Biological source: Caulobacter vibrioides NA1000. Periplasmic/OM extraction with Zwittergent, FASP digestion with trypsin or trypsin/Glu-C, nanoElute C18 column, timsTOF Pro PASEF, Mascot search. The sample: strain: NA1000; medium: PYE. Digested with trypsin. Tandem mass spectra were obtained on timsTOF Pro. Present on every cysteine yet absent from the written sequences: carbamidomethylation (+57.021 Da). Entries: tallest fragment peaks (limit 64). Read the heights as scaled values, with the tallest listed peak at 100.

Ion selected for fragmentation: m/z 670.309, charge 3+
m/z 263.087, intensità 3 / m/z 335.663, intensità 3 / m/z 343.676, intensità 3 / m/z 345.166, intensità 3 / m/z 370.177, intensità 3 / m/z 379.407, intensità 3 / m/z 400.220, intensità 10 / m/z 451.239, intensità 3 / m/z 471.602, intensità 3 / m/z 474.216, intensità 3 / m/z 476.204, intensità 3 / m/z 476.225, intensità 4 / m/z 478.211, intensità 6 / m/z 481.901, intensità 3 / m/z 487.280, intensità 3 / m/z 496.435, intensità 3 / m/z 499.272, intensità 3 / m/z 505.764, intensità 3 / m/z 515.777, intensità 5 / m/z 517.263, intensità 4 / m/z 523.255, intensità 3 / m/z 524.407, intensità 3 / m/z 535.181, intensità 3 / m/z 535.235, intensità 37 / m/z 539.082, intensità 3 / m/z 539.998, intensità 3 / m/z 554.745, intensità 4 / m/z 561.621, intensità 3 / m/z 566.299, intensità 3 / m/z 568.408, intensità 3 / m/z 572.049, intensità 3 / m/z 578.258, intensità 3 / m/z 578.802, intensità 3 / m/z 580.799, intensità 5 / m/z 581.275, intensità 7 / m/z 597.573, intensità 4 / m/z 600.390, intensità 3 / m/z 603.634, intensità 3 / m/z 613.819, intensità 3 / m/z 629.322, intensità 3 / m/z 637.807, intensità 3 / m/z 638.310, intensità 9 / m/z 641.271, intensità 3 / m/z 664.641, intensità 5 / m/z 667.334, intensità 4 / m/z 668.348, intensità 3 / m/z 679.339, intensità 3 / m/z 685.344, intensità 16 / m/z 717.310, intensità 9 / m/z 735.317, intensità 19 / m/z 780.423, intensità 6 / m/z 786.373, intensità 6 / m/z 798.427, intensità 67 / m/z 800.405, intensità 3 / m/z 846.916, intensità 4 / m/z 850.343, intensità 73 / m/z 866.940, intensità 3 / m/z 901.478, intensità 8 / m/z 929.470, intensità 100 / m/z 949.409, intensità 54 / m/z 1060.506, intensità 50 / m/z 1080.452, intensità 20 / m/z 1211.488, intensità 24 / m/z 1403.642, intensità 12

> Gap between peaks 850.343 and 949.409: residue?
The separation is 99.066, consistent with valine (V) at residue mass 99.068.

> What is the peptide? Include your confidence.
CRPIGTLMMVDEAGSDEK
Match probability: 99%
Competing matches: none

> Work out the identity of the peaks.
929.47 = b8, 850.34 = y8, 798.43 = b7, 949.41 = y9, 1060.51 = b9, 535.24 = y5, 1211.49 = y11, 1080.45 = y10, 735.32 = y7, 685.34 = b6, 1403.64 = b12, 717.31 = y7-H2O, 901.48 = a8, 478.21 = y4, 780.42 = b7-H2O, 664.64 = parent-NH3^3, 667.33 = b6-H2O, 637.81 = b11^2, 263.09 = int. MM

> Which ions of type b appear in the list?
b6, b7, b8, b9, b11 and b12.

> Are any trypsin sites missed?
No site was missed.

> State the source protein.
Inorganic pyrophosphatase (ppa, Q9AC20), residues 88 to 105.

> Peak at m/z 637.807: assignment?
Identity of m/z 637.807: b11^2 - the first 11 residues (CRPIGTLMMVD), charge 2+.